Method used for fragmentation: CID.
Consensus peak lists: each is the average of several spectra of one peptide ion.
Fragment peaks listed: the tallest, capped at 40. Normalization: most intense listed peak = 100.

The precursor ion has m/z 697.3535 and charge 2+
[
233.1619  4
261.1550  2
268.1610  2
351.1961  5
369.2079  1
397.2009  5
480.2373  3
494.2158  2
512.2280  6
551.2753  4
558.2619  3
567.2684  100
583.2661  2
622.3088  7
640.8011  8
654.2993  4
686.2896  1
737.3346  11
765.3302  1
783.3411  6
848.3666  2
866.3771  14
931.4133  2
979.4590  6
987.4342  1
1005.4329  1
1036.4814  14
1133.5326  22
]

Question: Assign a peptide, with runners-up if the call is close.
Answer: LFPGLEDAAEFGK (high, 99%)

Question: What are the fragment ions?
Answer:
233.1619 → a2
261.1550 → b2
268.1610 → PGL internal
351.1961 → y3
397.2009 → PGLE internal
480.2373 → y4
512.2280 → PGLED internal
551.2753 → y5
558.2619 → y11-H2O^2
567.2684 → y11^2
583.2661 → PGLEDA internal
622.3088 → y6
640.8011 → y12^2
737.3346 → y7
848.3666 → y8-H2O
866.3771 → y8
979.4590 → y9
1036.4814 → y10
1133.5326 → y11

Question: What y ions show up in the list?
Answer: y3, y4, y5, y6, y7, y8, y9, y10, y11 and y12.

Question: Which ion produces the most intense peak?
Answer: The ion at m/z 567.2684 is y11^2, corresponding to the last 11 residues (PGLEDAAEFGK), charge 2+.

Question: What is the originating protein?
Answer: Divinyl chlorophyllide a 8-vinyl-reductase, chloroplastic (DVR, B6SZW0), residues 333 to 345.